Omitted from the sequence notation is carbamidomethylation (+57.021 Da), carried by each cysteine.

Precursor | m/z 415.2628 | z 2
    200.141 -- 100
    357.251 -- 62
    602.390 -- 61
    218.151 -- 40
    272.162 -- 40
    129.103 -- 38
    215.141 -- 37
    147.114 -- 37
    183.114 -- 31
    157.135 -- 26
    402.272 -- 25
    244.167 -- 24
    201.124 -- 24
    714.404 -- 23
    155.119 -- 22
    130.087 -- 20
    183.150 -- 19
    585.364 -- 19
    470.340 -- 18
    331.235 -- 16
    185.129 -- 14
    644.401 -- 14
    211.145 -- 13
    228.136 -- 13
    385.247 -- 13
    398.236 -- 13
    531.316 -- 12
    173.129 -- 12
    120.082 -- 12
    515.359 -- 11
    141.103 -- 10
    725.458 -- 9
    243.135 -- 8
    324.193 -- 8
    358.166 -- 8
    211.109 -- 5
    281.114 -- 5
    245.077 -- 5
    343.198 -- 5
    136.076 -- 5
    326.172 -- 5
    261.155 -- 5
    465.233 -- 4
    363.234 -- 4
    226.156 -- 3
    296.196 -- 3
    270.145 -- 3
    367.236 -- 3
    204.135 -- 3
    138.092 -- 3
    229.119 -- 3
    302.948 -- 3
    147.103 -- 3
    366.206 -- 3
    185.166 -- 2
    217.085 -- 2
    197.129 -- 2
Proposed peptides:
  NLSIAIAK (99%)
Elemental formula: C37H68N10O11
Mass error: +5.0 ppm
Bond coverage: 6 of 7
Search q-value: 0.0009
Precursor neutral mass: 828.511 Da
Residues whose order the peaks leave open: N1-L2
Interpreted peaks:
    200.141 -- 100 a2
    357.251 -- 62 ?
    602.390 -- 61 y6
    218.151 -- 40 y2
    272.162 -- 40 SIA internal
    129.103 -- 38 y1-H2O
    215.141 -- 37 ?
    147.114 -- 37 y1
    183.114 -- 31 ?
    157.135 -- 26 IA-CO internal
    402.272 -- 25 y4
    244.167 -- 24 ?
    201.124 -- 24 y2-NH3
    714.404 -- 23 ?
    155.119 -- 22 ?
    130.087 -- 20 y1-NH3
    183.150 -- 19 ?
    585.364 -- 19 y6-NH3
    470.340 -- 18 ?
    331.235 -- 16 y3
    185.129 -- 14 IA internal
    644.401 -- 14 ?
    211.145 -- 13 ?
    228.136 -- 13 b2
    385.247 -- 13 y4-NH3
    398.236 -- 13 ?
    531.316 -- 12 ?
    173.129 -- 12 ?
    120.082 -- 12 ?
    515.359 -- 11 y5
    141.103 -- 10 ?
    725.458 -- 9 ?
    243.135 -- 8 ?
    324.193 -- 8 ?
    358.166 -- 8 ?
    211.109 -- 5 b2-NH3
    281.114 -- 5 ?
    245.077 -- 5 ?
    343.198 -- 5 ?
    136.076 -- 5 ?
    326.172 -- 5 ?
    261.155 -- 5 ?
    465.233 -- 4 ?
    363.234 -- 4 ?
    226.156 -- 3 ?
    296.196 -- 3 ?
    270.145 -- 3 ?
    367.236 -- 3 ?
    204.135 -- 3 ?
    138.092 -- 3 ?
    229.119 -- 3 ?
    302.948 -- 3 ?
    147.103 -- 3 ?
    366.206 -- 3 ?
    185.166 -- 2 ?
    217.085 -- 2 ?
    197.129 -- 2 ?

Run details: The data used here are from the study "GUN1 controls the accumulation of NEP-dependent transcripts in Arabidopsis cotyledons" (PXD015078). The biological source of the sample is Arabidopsis thaliana. Sample conditions: strain: Col-0; genotype: wild type; material: seedlings (cotyledons); treatment: lincomycin; time: 6 days after sowing; extract: soluble protein fraction. Digestion was done with trypsin. The experiment used Q Exactive as its mass spectrometer.